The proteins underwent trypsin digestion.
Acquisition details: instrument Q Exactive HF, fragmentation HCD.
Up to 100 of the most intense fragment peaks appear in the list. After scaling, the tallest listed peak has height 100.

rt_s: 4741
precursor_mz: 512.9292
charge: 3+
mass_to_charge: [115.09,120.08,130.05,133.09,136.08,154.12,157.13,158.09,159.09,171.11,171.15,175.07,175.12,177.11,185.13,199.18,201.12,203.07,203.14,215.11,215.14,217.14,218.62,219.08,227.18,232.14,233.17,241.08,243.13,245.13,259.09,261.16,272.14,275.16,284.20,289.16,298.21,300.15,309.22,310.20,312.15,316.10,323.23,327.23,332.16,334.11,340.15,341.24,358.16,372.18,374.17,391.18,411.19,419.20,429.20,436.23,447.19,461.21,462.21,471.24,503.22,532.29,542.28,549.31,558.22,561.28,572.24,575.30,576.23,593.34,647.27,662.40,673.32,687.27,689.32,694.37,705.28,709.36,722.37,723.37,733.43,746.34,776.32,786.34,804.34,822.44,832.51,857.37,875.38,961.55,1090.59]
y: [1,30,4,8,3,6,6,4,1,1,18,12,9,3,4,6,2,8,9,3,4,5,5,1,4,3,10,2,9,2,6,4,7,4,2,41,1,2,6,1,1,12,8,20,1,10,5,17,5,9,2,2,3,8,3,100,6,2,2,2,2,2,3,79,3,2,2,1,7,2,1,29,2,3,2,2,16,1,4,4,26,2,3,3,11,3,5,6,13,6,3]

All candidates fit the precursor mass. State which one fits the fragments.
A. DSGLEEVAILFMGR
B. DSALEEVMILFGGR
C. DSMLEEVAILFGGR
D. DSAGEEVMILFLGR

Option C.

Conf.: very strong
Matched peaks:
* 120.08 = F immonium
* 157.13 = int. AI-CO
* 158.09 = y_1-NH3
* 171.11 = int. VA
* 175.07 = a_2
* 175.12 = y_1
* 185.13 = int. AI
* 199.18 = int. IL-CO
* 203.07 = b_2
* 215.11 = y_2-NH3
* 215.14 = int. LE-CO
* 217.14 = int. ML-CO
* 218.62 = y_4 2+
* 219.08 = int. SM
* 227.18 = int. IL
* 232.14 = y_2
* 233.17 = int. LF-CO
* 241.08 = int. EE-H2O
* 243.13 = int. LE
* 245.13 = int. ML
* 259.09 = int. EE
* 261.16 = int. LF
* 272.14 = y_3-NH3
* 275.16 = y_5 2+
* 284.20 = int. VAI
* 289.16 = y_3
* 298.21 = int. AIL
* 300.15 = int. EVA
* 316.10 = b_3-H2O
* 332.16 = int. SML
* 334.11 = b_3
* 340.15 = int. EEV-H2O
* 358.16 = int. EEV
* 372.18 = int. LEE
* 374.17 = int. MLE
* 419.20 = y_4-NH3
* 429.20 = int. EEVA
* 436.23 = y_4
* 447.19 = b_4
* 461.21 = int. SMLE
* 471.24 = int. LEEV
* 503.22 = int. MLEE
* 532.29 = y_5-NH3
* 549.31 = y_5
* 558.22 = b_5-H2O
* 576.23 = b_5
* 593.34 = y_11-H2O 2+
* 662.40 = y_6
* 687.27 = b_6-H2O
* 705.28 = b_6
* 733.43 = y_7
* 786.34 = b_7-H2O
* 804.34 = b_7
* 832.51 = y_8
* 857.37 = b_8-H2O
* 875.38 = b_8
* 961.55 = y_9
* 1090.59 = y_10